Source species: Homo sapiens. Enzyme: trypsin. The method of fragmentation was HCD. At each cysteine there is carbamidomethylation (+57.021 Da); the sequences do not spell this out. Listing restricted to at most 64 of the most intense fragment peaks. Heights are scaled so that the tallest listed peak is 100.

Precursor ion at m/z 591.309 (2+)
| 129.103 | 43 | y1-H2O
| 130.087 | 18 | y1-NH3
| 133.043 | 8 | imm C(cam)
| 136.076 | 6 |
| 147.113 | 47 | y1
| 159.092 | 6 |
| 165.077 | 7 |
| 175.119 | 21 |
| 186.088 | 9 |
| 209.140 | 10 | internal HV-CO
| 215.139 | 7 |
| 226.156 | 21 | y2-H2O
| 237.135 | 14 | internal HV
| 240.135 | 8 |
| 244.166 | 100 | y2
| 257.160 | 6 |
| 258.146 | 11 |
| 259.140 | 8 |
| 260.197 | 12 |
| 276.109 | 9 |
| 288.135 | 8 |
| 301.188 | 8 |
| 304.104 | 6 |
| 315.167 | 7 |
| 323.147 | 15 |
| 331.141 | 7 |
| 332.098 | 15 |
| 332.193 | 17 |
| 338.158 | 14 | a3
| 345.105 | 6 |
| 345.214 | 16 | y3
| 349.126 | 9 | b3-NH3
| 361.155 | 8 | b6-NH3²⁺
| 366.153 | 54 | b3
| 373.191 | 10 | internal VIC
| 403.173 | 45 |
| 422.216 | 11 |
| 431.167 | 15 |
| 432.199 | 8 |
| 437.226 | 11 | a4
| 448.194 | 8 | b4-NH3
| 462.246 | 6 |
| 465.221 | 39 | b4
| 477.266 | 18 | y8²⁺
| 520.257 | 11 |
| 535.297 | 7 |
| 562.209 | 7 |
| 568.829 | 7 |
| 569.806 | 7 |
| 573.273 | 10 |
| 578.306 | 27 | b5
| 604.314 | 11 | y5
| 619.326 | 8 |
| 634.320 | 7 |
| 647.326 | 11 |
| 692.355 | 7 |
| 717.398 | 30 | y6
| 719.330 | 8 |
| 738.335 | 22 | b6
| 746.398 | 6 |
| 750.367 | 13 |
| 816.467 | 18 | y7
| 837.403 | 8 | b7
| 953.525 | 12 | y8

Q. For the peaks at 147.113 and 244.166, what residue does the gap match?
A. Peak-to-peak difference 97.053; matches proline (P), residue mass 97.053.

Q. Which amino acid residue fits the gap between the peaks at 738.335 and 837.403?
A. For a gap of 99.068, the match is valine (V), with residue mass 99.068.

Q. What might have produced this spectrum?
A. (carb)-GQHVICVTPK (confidence 0.99)

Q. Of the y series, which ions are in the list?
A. y1, y2, y3, y5, y6, y7 and y8.

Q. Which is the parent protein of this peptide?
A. Histone acetyltransferase KAT8 (KAT8, Q9H7Z6), residues 411 to 420.

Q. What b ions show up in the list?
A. b3, b4, b5, b6 and b7.